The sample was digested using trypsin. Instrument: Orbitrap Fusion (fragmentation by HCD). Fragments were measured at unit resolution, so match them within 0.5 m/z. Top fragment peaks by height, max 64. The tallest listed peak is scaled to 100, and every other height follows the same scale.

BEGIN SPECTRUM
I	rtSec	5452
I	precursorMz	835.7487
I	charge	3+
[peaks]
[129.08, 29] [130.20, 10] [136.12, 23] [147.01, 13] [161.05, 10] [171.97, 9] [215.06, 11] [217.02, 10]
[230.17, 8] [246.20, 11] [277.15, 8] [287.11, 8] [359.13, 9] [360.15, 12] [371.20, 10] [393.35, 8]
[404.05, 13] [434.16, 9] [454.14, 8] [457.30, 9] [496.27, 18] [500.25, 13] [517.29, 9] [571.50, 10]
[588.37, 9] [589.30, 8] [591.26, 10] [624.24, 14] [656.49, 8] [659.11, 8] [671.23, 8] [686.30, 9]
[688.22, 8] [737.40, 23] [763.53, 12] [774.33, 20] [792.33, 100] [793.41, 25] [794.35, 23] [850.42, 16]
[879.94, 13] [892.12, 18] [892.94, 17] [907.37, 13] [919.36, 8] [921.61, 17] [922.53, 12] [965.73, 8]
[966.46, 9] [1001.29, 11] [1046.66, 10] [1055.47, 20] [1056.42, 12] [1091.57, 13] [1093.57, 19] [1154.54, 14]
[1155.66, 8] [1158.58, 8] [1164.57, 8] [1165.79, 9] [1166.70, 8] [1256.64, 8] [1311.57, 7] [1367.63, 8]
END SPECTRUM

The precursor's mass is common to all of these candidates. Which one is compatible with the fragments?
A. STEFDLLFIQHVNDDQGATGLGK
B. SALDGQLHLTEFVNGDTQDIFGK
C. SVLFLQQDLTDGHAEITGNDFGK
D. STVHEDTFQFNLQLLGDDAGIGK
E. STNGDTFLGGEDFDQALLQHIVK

The answer is STNGDTFLGGEDFDQALLQHIVK, option E.

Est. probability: 0.99
Ions assigned: 129.08 -> y1-H2O, 147.01 -> y1, 161.05 -> a2, 246.20 -> y2, 359.13 -> y3, 360.15 -> b4, 496.27 -> y4, 624.24 -> y5, 656.49 -> y11(2+), 671.23 -> b13(2+), 737.40 -> y6, 792.33 -> b15(2+), 850.42 -> y7, 892.12 -> y16(2+), 921.61 -> y8, 922.53 -> y8+i, 965.73 -> y17(2+), 1164.57 -> y10, 1311.57 -> y11